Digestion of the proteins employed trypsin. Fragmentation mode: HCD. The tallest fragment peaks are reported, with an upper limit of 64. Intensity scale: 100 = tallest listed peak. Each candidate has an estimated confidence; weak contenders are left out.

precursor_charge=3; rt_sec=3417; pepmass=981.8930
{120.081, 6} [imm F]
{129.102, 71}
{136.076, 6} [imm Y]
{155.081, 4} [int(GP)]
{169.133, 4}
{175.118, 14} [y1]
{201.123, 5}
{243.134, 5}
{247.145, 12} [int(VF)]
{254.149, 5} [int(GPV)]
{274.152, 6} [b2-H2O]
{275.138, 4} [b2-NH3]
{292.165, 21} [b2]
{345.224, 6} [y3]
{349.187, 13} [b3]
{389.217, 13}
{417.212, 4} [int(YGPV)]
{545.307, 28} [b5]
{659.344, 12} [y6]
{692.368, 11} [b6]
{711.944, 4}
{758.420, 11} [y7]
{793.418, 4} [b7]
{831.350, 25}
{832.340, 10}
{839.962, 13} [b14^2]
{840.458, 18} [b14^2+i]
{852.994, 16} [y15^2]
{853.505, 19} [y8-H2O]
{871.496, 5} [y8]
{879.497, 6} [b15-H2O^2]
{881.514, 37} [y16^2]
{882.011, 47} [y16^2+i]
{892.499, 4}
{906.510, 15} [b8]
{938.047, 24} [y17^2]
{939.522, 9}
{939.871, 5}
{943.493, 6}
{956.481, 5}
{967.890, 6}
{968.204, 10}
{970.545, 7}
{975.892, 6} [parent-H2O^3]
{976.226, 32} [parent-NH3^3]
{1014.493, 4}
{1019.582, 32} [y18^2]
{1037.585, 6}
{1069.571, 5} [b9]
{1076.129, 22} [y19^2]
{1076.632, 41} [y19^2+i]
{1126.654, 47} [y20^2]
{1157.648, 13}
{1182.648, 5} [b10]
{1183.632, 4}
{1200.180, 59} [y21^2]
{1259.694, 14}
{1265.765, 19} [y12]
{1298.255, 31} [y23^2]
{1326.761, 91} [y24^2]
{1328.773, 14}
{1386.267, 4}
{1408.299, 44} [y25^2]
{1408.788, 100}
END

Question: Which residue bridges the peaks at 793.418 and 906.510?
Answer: Observed difference: 113.092. Matching residue: leucine or isoleucine (L/I). Residue mass: 113.084.

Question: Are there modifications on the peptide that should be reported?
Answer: Negative.

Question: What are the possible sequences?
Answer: KYGPVFTIYLGPWRPVVVLVGQEAVR, probability 99%